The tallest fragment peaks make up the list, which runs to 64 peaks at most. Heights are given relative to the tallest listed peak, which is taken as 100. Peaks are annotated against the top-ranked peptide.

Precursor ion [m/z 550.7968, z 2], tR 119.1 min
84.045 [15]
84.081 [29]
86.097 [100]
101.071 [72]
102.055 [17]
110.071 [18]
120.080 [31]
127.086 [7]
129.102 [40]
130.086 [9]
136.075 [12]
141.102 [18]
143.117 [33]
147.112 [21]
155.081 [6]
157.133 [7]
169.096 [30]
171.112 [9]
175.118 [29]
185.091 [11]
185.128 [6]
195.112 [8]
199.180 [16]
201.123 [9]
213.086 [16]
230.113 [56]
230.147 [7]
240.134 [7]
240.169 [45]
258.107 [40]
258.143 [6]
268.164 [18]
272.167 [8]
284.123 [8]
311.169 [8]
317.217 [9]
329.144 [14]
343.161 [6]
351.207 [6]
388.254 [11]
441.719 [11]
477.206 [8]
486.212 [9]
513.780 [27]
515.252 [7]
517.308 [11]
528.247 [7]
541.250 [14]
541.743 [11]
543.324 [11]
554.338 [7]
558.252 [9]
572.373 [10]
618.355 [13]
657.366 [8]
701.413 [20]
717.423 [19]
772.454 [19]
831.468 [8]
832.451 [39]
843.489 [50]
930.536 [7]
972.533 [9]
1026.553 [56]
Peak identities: 147.112: y1 +K | 317.217: y3 +GL | 388.254: y4 +A | 572.373: y6 +AI | 701.413: y7 +E | 772.454: y8 +A | 843.489: y9 +A | 972.533: y10 +E | 258.107: b2 +[Carbamidomethyl]-AE | 329.144: b3 +A | 129.102: y1-H2O | 130.086: y1-NH3 | 101.071: a1 | 230.113: a2 | 343.161: int(AAEA) | 84.045: immonium E-H2O | 84.081: immonium K-NH3 | 86.097: immonium L/I | 102.055: immonium E
Sequences that fit:
1) [Carbamidomethyl]-AEAAEAIAGLK 0.75
2) AE[Carbamidomethyl]AAEAIAGLK 0.05
3) other 0.20
Neutral mass: 1099.579 Da

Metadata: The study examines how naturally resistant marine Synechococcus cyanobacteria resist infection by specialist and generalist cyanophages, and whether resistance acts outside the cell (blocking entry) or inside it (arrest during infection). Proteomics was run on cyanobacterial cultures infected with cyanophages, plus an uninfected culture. The protein sample was treated with trypsin for digestion. How were the spectra acquired? On Q Exactive, using HCD.